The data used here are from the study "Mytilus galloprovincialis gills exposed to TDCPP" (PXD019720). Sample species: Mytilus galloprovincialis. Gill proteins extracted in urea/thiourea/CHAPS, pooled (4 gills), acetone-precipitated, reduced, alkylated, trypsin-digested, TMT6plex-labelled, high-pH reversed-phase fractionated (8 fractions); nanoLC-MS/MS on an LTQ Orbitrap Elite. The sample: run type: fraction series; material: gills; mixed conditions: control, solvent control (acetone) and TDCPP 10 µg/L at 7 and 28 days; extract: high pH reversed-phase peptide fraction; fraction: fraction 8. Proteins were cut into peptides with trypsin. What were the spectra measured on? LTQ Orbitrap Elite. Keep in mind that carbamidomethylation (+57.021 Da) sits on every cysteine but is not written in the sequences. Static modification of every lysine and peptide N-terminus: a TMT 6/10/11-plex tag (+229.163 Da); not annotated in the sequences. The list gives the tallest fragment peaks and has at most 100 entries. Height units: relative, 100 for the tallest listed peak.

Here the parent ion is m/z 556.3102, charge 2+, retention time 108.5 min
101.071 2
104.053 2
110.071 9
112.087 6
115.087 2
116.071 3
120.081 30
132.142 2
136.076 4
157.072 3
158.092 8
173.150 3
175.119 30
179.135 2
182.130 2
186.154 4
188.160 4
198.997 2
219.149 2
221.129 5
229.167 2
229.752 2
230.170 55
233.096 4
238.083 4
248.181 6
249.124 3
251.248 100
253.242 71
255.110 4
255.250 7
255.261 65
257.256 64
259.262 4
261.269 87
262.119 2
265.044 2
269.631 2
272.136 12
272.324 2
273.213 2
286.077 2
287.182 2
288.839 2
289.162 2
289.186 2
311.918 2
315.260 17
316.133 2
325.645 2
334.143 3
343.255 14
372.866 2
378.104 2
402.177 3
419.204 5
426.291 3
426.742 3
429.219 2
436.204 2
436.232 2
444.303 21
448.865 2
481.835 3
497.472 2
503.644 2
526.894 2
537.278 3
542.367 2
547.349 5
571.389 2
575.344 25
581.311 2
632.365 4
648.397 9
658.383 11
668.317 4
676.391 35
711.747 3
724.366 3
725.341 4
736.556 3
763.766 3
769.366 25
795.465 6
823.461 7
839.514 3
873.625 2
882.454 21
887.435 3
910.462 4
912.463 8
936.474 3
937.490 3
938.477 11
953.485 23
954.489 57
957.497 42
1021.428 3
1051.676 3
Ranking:
* LTMTFNR (firm, 99%)
Chemical formula: C46[13C]4H83N12[15N]O13S | Error: -0.0 ppm | Intensity explained: 32% | Protein's organism: Mytilus galloprovincialis | Measured neutral mass: 1110.606 Da
Fragment annotation:
104.053  immonium M
112.087  immonium R-NH3
120.081  immonium F
158.092  y1-NH3
175.119  y1
230.170  tag ion
272.136  y2-NH3
289.162  y2
315.260  a1
316.133  int TMT-H2O
334.143  int TMT
343.255  b1
419.204  y3-NH3
426.291  b2-H2O
436.232  y3
444.303  b2
537.278  y4
547.349  a3
575.344  b3
648.397  a4
658.383  b4-H2O
668.317  y5
676.391  b4
769.366  y6
795.465  a5
823.461  b5